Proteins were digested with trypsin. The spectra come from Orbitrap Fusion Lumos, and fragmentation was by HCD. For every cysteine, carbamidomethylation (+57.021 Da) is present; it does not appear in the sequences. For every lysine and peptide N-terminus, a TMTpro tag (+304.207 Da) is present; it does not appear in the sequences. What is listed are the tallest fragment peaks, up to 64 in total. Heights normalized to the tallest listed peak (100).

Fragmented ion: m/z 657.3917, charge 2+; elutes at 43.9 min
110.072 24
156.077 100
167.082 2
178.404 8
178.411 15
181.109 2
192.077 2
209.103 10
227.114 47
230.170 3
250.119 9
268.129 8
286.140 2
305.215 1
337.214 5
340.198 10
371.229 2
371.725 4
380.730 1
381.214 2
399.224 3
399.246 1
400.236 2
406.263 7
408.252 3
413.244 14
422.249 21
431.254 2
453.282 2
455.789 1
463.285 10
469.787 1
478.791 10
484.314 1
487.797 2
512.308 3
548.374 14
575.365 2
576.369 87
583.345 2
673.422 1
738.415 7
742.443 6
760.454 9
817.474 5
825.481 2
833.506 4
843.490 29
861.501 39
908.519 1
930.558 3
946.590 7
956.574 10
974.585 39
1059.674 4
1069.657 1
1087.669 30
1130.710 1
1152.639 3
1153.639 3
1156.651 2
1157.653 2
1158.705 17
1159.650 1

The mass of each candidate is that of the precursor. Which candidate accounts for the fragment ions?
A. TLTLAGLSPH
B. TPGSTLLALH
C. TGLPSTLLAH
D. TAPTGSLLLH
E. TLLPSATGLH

(C)
b and y ions matched to peaks: 4 for A, 8 for B, 15 for C, 4 for D and 4 for E.

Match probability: 99%
Fragment assignments:
m/z 110.072: imm(H)
m/z 156.077: y1
m/z 209.103: y2-H2O
m/z 227.114: y2
m/z 268.129: int(PST-H2O)
m/z 286.140: int(PST)
m/z 305.215: tag ion
m/z 340.198: y3
m/z 399.224: int(LPST)
m/z 406.263: b1
m/z 453.282: y4
m/z 463.285: b2
m/z 512.308: int(PSTLL)
m/z 548.374: a3
m/z 576.369: b3
m/z 583.345: int(PSTLLA)
m/z 673.422: b4
m/z 738.415: y7
m/z 742.443: b5-H2O
m/z 760.454: b5
m/z 833.506: a6
m/z 843.490: b6-H2O
m/z 861.501: b6
m/z 908.519: y9
m/z 946.590: a7
m/z 956.574: b7-H2O
m/z 974.585: b7
m/z 1059.674: a8
m/z 1069.657: b8-H2O
m/z 1087.669: b8
m/z 1130.710: a9
m/z 1158.705: b9